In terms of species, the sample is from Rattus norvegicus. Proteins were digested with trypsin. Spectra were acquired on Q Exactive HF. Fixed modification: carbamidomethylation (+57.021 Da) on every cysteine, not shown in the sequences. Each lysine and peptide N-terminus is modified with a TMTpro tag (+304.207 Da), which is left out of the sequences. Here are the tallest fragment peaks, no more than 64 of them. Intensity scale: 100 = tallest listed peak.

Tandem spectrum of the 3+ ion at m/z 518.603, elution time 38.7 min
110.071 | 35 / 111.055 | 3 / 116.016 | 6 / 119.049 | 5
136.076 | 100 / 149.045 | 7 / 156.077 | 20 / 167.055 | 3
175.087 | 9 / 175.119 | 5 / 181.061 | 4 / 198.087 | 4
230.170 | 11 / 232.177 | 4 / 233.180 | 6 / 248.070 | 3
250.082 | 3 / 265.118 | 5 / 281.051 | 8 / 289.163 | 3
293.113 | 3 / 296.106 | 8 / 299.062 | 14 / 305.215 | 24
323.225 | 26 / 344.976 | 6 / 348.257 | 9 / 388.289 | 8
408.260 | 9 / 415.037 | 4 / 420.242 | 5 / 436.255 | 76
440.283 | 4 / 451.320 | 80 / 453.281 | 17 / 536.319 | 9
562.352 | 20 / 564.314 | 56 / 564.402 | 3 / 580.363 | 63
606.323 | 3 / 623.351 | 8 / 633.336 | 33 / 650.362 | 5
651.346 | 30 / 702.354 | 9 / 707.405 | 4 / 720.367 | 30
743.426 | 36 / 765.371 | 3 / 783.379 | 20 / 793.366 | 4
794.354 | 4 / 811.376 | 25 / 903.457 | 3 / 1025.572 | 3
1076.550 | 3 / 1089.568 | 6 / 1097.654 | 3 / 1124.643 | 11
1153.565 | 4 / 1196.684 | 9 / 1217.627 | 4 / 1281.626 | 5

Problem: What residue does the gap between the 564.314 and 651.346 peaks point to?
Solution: With a residue mass of 87.032, serine (S) matches the gap of 87.032.

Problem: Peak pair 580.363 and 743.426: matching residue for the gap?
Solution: A difference of 163.063 is observed; it matches tyrosine (Y), residue mass 163.063.

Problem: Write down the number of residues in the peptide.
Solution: Its length is 7 residues.

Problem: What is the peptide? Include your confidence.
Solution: MQSCYEK
Probability correct: 99%

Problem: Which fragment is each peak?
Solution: 136.076 = Y immonium; 451.320 = y1; 436.255 = b1; 580.363 = y2; 564.314 = b2; 743.426 = y3; 633.336 = b3-18; 651.346 = b3; 811.376 = b4; 305.215 = whole tag; 783.379 = a4; 562.352 = y2-18; 536.319 = a2; 408.260 = a1; 623.351 = a3; 265.118 = YE-28 internal; 794.354 = b4-17; 793.366 = b4-18; 293.113 = YE internal; 903.457 = y4; 248.070 = SC internal

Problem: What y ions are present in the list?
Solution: y1, y2, y3 and y4.

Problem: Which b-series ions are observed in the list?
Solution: b1, b2, b3 and b4.

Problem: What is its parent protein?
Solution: Protein Niban 2 (Niban2, B4F7E8), residues 402 to 408 (not unique: other genes encoding it, 1).

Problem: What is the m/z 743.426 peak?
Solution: m/z 743.426 is labelled y3, which refers to the last 3 residues (YEK), charge 1+.